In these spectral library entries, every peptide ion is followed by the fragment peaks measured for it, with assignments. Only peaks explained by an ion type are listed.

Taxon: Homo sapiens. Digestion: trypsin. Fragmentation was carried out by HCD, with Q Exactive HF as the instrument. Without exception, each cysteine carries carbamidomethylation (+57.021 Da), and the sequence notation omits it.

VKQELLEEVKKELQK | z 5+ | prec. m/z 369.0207
129.103	100	y1-H2O
130.087	16	y1-NH3
147.113	21	y1
215.139	19	int. EL-CO
228.171	11	b2
231.097	10	int. EE-CO
241.082	9	int. EE-H2O
242.151	3	int. LQ
243.135	13	int. EL
257.162	13	y2-H2O
258.109	9	int. QE
258.145	11	y2-NH3
259.092	13	int. EE
275.172	8	y2
353.180	3	int. QEL-H2O
356.227	3	b3
371.193	8	int. QEL
372.178	3	int. LEE
386.203	18	int. KQE
387.250	8	y6++
388.255	11	y3
436.782	12	y7++
468.246	3	b4-NH3
485.275	5	b4
492.298	16	y8-H2O++
499.287	27	y4-H2O
501.300	9	y8++
517.297	13	y4
556.821	23	y9-H2O++
565.825	20	y9++
622.370	9	y10++
627.383	5	y5-H2O
645.394	22	y5
773.491	14	y6
872.558	6	y7
Assignment confidence: 99%

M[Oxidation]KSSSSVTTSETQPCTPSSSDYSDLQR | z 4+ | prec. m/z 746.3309
212.139	6	b2-CH4SO
230.094	15	int. PC-CO
230.115	13	int. TQ
251.103	5	int. YS
258.091	37	int. PC
276.138	6	b2
300.119	5	int. TSE-H2O
303.175	6	y2
318.131	7	int. TSE
359.139	28	int. PCT
403.694	5	b8-H2O++
412.695	8	b8++
416.262	32	y3
454.213	7	b9-H2O++
474.185	19	int. PSSSD
497.731	6	b10-H2O++
531.290	26	y4
606.255	7	b6-H2O
618.323	61	y5
624.272	26	b6
627.785	18	y11++
669.302	6	y12-H2O++
705.320	6	b7-H2O
723.337	39	b7
725.324	6	b14-H2O++
781.385	59	y6
806.370	14	b8-H2O
806.852	8	y14++
824.385	15	b8
896.412	25	y7
925.428	8	b9
983.448	31	y8
1012.455	8	b10
1070.478	30	y9
1157.512	22	y10
1236.556	14	y11-H2O
1237.545	15	y11-NH3
1254.561	100	y11
1370.628	6	b13
Assignment confidence: 99%

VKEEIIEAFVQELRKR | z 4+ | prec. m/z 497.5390
175.119	59	y1
201.087	11	int. EA
415.254	33	y6++
464.788	31	y7++
486.258	12	b4
500.270	14	int. KEEI
538.323	63	y8++
571.348	13	a5
573.842	100	y9++
599.345	59	b5
629.355	33	y10-H2O++
638.359	90	y10++
684.412	12	y5-NH3
694.903	10	y11++
Assignment confidence: 99%

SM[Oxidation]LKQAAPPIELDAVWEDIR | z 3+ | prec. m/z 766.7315
175.119	11	y1
235.075	10	b2
288.204	100	y2
308.196	8	int. PPI
340.190	8	int. PIE
399.237	7	int. KQAA
403.234	8	y3
422.228	11	b8++
437.241	25	int. PPIE
718.354	65	y5
746.387	45	b7
776.902	9	y13++
817.428	34	y6
888.454	41	y7
1003.487	41	y8
1116.563	23	y9
1245.612	23	y10
Assignment confidence: 99%